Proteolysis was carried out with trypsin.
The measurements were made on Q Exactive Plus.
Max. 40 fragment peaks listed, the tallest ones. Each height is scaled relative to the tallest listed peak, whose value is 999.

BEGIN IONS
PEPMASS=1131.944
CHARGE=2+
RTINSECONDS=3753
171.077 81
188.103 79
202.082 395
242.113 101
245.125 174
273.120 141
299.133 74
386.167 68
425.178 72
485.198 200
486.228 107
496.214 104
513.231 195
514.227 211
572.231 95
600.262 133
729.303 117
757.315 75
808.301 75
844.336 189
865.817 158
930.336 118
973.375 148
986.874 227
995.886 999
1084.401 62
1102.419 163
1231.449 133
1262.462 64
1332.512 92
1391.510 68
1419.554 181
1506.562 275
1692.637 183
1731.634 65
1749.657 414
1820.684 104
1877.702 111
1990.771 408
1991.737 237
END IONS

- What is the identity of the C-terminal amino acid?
  Leucine or isoleucine, symbol L/I.

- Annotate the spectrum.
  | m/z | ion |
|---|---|
| 513.231 | y4+ |
| 600.262 | y5+ |
| 729.303 | y6+ |
| 973.375 | y8+ |
| 1102.419 | y9+ |
| 1231.449 | y10+ |
| 1332.512 | y11+ |
| 1506.562 | y13+ |
| 1692.637 | y15+ |
| 1749.657 | y16+ |
| 1820.684 | y17+ |
| 1877.702 | y18+ |
| 1990.771 | y19+ |
| 995.886 | y19++ |
| 202.082 | b3+ |
| 273.120 | b4+ |
| 386.167 | b5+ |
| 514.227 | b7+ |
| 757.315 | b10+ |
| 844.336 | b11+ |
| 1419.554 | b16+ |
| 1084.401 | y9-H2O+ |
| 1731.634 | y16-H2O+ |
| 986.874 | y19-H2O++ |
| 425.178 | b6-H2O+ |
| 496.214 | b7-H2O+ |
| 245.125 | a4+ |
| 486.228 | a7+ |
| 171.077 | int(P[+15.9949]G) |
| 242.113 | int(GAP[+15.9949]) |
| 299.133 | int(GGAP[+15.9949]) |
| 485.198 | int(P[+15.9949]GAGGE) |

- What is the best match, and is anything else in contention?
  {"SGGAP[+15.9949]GAGGESSTEEEDESHDEL": 0.90}